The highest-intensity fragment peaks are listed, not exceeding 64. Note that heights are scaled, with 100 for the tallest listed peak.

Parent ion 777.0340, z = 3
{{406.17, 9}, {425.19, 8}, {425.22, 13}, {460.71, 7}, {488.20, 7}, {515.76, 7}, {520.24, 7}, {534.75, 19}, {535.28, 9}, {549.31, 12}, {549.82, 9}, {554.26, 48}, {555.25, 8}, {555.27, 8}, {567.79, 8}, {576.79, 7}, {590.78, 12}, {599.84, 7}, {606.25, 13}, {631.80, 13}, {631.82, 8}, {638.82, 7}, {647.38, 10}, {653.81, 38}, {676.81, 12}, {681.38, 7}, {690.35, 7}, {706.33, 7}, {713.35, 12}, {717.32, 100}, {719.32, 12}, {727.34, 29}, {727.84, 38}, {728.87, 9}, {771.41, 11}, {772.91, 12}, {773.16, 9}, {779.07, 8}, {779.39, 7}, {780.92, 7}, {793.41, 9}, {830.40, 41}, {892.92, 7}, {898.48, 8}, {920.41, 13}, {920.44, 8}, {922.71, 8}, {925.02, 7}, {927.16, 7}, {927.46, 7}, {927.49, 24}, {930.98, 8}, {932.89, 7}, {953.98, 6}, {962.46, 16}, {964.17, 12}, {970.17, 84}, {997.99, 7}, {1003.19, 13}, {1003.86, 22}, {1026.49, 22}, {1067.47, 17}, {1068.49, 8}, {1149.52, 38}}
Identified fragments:
- 425.22: y3 +YSR
- 554.26: y4 +E
- 717.32: y5 +Y
- 830.40: y6 +L
- 1149.52: y9 +GS[+27.9949]F
- 631.80: y10^2 +L
- 962.46: y16^2
- 1026.49: y17^2 +Q
- 406.17: b3 +NYQ
- 606.25: b5 +EA
- 425.19: b7^2 +KD
- 920.41: b8 +A
- 460.71: b8^2
- 1067.47: b9 +F
- 590.78: b10^2 +L
- 676.81: b12^2 +GS[+27.9949]
Proposed sequence: NYQEAKDAFLGS[+27.9949]FLYEYSR
Confidence: good
Lower-ranked matches: none in contention
Molecular formula: C107H149N25O34 | Precursor mass error: +4.4 ppm | Intensity explained: 39% | Cleavages seen: 12 of 18 | Source protein: Albumin (ALB, P02769) | Position in protein: 341-359 | Observed mass: 2328.080 Da | Order taken from the database: N1-Y2, E4-A5, K6-D7, G11-S12, Y17-R19

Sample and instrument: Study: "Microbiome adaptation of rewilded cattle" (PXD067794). Sample origin: Bos taurus. Recorded for this sample: material: feces; setting: rewilded free-ranging herd, forest and coastal foraging; extract: microbial cell protein, in-gel tryptic digest. Cleavage enzyme: trypsin. MS instrument: timsTOF Pro.